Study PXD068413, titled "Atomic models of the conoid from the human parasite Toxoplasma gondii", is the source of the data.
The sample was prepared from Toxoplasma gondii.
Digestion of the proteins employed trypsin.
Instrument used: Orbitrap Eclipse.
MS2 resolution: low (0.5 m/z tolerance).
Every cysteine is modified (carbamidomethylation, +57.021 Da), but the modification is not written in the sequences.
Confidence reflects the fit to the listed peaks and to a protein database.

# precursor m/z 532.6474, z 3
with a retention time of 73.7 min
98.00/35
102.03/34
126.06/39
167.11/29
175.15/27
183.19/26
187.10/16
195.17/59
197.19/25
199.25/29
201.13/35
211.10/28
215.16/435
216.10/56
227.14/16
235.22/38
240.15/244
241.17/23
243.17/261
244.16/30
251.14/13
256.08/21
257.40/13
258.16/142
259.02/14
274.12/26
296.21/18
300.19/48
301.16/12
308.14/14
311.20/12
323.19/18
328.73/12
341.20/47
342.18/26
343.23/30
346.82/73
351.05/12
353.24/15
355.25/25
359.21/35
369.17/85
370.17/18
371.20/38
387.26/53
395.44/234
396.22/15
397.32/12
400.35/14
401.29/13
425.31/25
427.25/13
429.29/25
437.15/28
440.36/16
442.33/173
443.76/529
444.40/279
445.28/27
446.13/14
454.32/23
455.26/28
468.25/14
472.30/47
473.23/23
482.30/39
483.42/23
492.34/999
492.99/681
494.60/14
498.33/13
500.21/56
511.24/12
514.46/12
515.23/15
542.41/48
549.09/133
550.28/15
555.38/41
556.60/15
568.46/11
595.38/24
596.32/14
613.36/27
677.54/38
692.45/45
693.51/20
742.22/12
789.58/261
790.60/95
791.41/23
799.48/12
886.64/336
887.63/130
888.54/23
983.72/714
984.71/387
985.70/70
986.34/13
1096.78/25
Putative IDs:
1. LEGSLLPPPHIPGIR, 0.99
Modifications: none; Elemental formula: C74H122N20O19; Calculated monoisotopic mass: 1594.9195 Da; Explained intensity: 63%; Cleavages seen: 10 of 14; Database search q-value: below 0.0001; Protein match: Transmembrane protein (TGME49_207170, A0A125YZP0); Location: 66-80; Organism: Toxoplasma gondii; Neutral mass: 1594.920 Da; Residues whose order the peaks leave open: L1-E2, P9-H10, P12-I14
Labelled peaks: 175.15 y1+, 215.16 a2+, 243.17 b2+, 300.19 b3+, 369.17 b4-H2O+, 370.17 b4-H2O+ M+1, 387.26 b4+, 395.44 y7++ or b8-H2O++, 425.31 y4-NH3+, 442.33 y4+, 443.76 y8++, 482.30 b5-H2O+, 492.34 y9++, 500.21 b5+, 549.09 y10++, 555.38 y5+, 595.38 b6-H2O+, 613.36 b6+, 677.54 y13++, 789.58 y7+, 790.60 y7+ M+1, 886.64 y8+, 887.63 y8+ M+1, 983.72 y9+, 984.71 y9+ M+1, 1096.78 y10+